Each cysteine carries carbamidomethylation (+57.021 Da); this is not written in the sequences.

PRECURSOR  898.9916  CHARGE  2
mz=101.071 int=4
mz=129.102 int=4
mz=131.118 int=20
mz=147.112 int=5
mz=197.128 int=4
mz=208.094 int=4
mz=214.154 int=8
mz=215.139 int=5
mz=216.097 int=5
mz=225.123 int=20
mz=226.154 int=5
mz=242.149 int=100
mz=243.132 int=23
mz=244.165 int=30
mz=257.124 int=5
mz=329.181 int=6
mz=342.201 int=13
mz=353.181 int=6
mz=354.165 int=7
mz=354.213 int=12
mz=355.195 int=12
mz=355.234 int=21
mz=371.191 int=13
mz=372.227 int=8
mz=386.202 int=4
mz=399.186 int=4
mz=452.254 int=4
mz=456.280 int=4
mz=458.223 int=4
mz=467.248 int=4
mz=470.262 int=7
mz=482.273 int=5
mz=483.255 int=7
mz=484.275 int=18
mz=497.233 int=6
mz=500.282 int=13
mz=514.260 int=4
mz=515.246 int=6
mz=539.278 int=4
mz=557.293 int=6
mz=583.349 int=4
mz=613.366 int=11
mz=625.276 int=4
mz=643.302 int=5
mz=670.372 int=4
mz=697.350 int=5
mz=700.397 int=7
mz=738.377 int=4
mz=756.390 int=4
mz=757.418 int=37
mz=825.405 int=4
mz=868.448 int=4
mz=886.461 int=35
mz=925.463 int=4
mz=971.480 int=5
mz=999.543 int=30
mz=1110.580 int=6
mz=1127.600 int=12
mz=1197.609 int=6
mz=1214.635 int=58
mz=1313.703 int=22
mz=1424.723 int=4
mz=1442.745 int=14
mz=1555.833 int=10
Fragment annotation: 147.112 is y1 +K | 244.165 is y2 +P | 372.227 is y3 +Q | 500.282 is y4 +Q | 613.366 is y5 +L | 700.397 is y6 +S | 757.418 is y7 +G | 886.461 is y8 +E | 999.543 is y9 +L | 1127.600 is y10 +Q | 1214.635 is y11 +S | 1313.703 is y12 +V | 1442.745 is y13 +E | 1555.833 is y14 +L | 242.149 is b2 +LQ | 355.234 is b3 +L | 484.275 is b4 +E | 583.349 is b5 +V | 670.372 is b6 +S | 129.102 is y1-H2O | 226.154 is y2-H2O | 354.213 is y3-H2O | 355.195 is y3-NH3 | 482.273 is y4-H2O | 483.255 is y4-NH3 | 868.448 is y8-H2O | 1110.580 is y10-NH3 | 1197.609 is y11-NH3 | 1424.723 is y13-H2O | 225.123 is b2-NH3 | 467.248 is b4-NH3 | 214.154 is a2 | 456.280 is a4 | 215.139 is int. LE-CO | 216.097 is int. SQ | 243.132 is int. LE | 257.124 is int. QQ | 329.181 is int. SQL | 342.201 is int. LEV | 353.181 is int. QLE-H2O | 371.191 is int. QLE | 386.202 is int. GSLQ | 458.223 is int. SQLE | 470.262 is int. QLEV | 101.071 is imm Q
Possible sequences:
* LQLEVSQLEGSLQQPK, probability 0.99
Precursor mass error: +0.4 ppm | Cleavages seen: 14 of 15 | Residues whose order the peaks leave open: L1-Q2

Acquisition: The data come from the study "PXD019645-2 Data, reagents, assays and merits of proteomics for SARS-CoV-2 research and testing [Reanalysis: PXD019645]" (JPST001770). The digest was prepared with trypsin. Acquisition instrument: Orbitrap Fusion Lumos.